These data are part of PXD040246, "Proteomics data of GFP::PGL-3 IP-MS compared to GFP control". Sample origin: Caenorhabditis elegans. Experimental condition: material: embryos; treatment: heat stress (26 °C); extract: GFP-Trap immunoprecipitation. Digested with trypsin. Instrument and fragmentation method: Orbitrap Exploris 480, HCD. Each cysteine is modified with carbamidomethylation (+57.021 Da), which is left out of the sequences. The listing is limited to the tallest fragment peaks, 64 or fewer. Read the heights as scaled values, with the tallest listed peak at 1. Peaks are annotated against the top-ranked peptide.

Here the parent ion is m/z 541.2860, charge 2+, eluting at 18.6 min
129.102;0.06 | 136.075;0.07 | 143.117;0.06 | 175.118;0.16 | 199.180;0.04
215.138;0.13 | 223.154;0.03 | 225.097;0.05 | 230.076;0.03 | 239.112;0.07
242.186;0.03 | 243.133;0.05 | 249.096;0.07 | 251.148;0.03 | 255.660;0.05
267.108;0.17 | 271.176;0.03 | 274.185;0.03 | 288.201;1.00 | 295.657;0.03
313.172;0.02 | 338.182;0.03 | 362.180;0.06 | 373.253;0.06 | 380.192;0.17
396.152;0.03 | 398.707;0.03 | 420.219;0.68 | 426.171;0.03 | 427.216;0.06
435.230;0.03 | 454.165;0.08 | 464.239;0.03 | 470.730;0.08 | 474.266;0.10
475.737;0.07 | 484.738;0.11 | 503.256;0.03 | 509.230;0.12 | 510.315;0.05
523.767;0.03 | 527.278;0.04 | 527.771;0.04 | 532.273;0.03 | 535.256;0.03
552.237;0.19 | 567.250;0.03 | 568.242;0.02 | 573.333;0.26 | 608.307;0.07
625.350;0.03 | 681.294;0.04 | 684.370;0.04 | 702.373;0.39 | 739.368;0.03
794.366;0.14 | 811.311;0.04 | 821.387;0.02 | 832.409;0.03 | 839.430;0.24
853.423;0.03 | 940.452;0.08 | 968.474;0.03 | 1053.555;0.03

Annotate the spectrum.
{"y1 +R": 175.118, "y2 +L": 288.201, "y4 +AD": 474.266, "y5 +V": 573.333, "y6 +E": 702.373, "y7 +H": 839.430, "y7++": 420.219, "y8 +E": 968.474, "y8++": 484.738, "b2 +LE": 243.133, "b3 +H": 380.192, "b4 +E": 509.230, "b5 +V": 608.307, "b7 +AD": 794.366, "y2-NH3": 271.176, "y6-H2O": 684.370, "y8-H2O++": 475.737, "b3-H2O": 362.180, "a2": 215.138, "precursor-H2O++": 532.273, "internal-EH-CO": 239.112, "internal-EH-H2O": 249.096, "internal-EH": 267.108}

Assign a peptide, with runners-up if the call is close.
LEHEVADLR
Assignment confidence: 99%

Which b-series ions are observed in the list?
b2, b3, b4, b5 and b7.